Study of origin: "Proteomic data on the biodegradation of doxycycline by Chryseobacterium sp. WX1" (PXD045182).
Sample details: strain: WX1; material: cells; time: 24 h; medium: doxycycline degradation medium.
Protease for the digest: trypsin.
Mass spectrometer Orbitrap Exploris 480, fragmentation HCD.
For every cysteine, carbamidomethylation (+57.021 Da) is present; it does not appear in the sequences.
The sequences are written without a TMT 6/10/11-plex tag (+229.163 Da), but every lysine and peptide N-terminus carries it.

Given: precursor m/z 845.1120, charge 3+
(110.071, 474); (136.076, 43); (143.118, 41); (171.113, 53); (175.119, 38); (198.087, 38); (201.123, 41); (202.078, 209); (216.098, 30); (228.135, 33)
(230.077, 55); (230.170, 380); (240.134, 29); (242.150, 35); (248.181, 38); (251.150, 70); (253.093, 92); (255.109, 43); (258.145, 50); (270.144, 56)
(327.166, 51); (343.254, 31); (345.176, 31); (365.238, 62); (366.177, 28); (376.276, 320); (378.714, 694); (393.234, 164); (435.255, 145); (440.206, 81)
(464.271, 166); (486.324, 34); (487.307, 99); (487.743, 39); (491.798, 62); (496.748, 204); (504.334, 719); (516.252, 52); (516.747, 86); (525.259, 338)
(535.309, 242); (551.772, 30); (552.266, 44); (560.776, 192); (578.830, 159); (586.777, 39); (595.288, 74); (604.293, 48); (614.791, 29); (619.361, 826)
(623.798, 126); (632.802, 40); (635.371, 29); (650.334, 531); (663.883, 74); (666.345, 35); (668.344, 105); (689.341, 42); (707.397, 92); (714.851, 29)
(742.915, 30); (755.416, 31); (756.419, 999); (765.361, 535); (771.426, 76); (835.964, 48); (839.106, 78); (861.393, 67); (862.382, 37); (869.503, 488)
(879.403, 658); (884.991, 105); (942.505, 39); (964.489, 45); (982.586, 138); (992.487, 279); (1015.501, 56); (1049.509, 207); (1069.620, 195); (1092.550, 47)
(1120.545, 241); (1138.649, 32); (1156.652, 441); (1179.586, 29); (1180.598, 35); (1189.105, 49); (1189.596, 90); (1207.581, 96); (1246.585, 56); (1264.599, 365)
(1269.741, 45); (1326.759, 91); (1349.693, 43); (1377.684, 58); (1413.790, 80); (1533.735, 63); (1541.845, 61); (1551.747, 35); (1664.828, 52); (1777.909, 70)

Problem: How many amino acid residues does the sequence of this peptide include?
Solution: 20 residues in total.

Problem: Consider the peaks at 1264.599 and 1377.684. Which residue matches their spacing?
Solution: Spacing 113.085 -> leucine or isoleucine (L/I), residue mass 113.084.

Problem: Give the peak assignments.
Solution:
* 376.276 = y1
* 504.334 = y2
* 619.361 = y3
* 756.419 = y4
* 378.714 = y4++
* 869.503 = y5
* 435.255 = y5++
* 982.586 = y6
* 491.798 = y6++
* 1069.620 = y7
* 1156.652 = y8
* 578.830 = y8++
* 1269.741 = y9
* 635.371 = y9++
* 1326.759 = y10
* 663.883 = y10++
* 1413.790 = y11
* 707.397 = y11++
* 742.915 = y12++
* 1541.845 = y13
* 771.426 = y13++
* 884.991 = y15++
* 942.505 = y16++
* 393.234 = b1
* 464.271 = b2
* 535.309 = b3
* 650.334 = b4
* 765.361 = b5
* 879.403 = b6
* 992.487 = b7
* 1049.509 = b8
* 1120.545 = b9
* 1207.581 = b10
* 1264.599 = b11
* 1377.684 = b12
* 1551.747 = b14
* 1664.828 = b15
* 1777.909 = b16
* 1015.501 = b18++
* 486.324 = y2-H2O
* 487.307 = y2-NH3
* 1138.649 = y8-H2O
* 861.393 = b6-H2O
* 862.382 = b6-NH3
* 1246.585 = b11-H2O
* 1533.735 = b14-H2O
* 365.238 = a1
* 964.489 = a7
* 1092.550 = a9
* 1179.586 = a10
* 1349.693 = a12
* 839.106 = p-H2O+++
* 143.118 = int. LG-CO
* 171.113 = int. LG
* 198.087 = int. GAS-H2O
* 201.123 = int. IS
* 216.098 = int. GAS
* 228.135 = int. NL
* 230.077 = int. N[Deamidated]N
* 240.134 = int. SGI-H2O
* 242.150 = int. LGA
* 251.150 = int. LH
* 253.093 = int. HD
* 258.145 = int. SGI
* 345.176 = int. SGIS
* 366.177 = int. LHD
* 110.071 = H immonium
* 136.076 = Y immonium
* 230.170 = tag ion
* 1180.598 = a10 M+1

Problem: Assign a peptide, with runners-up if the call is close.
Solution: YAADN[Deamidated]NLGASGISSLLHDQK
Confidence: very strong, 99%
Lower-ranked matches: none in contention

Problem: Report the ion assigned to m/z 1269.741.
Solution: m/z 1269.741 corresponds to y9, i.e. the last 9 residues (ISSLLHDQK), charge 1+.

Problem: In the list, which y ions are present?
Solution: y1, y2, y3, y4, y5, y6, y7, y8, y9, y10, y11, y12, y13, y15 and y16.